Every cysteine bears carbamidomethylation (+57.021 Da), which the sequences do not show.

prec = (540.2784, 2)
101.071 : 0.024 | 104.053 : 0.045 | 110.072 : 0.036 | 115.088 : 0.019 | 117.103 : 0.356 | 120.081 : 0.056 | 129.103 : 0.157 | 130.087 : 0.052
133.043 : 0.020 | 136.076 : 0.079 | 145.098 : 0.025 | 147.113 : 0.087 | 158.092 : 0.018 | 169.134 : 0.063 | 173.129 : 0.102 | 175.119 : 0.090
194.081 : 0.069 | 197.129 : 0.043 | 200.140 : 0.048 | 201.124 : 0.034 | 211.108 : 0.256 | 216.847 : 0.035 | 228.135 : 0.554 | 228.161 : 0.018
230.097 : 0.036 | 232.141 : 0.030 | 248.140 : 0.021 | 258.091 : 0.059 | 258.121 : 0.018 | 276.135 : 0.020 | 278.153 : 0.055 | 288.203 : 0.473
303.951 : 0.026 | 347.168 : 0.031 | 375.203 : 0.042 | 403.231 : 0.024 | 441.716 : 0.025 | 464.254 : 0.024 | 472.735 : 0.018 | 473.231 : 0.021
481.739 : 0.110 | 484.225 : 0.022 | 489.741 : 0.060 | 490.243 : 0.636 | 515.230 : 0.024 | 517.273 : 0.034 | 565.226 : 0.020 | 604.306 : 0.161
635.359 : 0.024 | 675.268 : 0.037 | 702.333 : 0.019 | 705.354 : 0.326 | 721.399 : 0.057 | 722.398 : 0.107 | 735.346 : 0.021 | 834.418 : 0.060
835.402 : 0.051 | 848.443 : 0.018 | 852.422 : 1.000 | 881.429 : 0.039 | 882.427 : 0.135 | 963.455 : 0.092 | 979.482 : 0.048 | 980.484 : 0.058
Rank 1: VQFTSNDIR
Probability: 0.99
Formula: C46H74N14O16 | Theoretical neutral mass: 1078.5407 Da | Precursor error: +1.4 ppm | Matched intensity: 55% | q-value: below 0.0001 | Protein's organism: Mus musculus | Residues the ladder does not order: none
Assignments: 101.07 [imm(Q)], 120.08 [imm(F)], 158.09 [y1-17], 175.12 [y1], 200.14 [a2], 211.11 [b2-17], 228.14 [b2], 248.14 [internal-QF-28], 276.14 [internal-QF], 288.20 [y2], 375.20 [b3], 403.23 [y3], 481.74 [y8-18^2], 517.27 [y4], 604.31 [y5], 705.35 [y6], 834.42 [y7-18], 835.40 [y7-17], 852.42 [y7], 963.46 [y8-17], 980.48 [y8]

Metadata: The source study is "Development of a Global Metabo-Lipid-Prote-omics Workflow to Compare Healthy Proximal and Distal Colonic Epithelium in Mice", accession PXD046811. Organism of origin: Mus musculus. Experimental condition: genotype: wild type; health: healthy. The sample was digested using trypsin. Data were collected with HCD fragmentation on Q Exactive HF-X.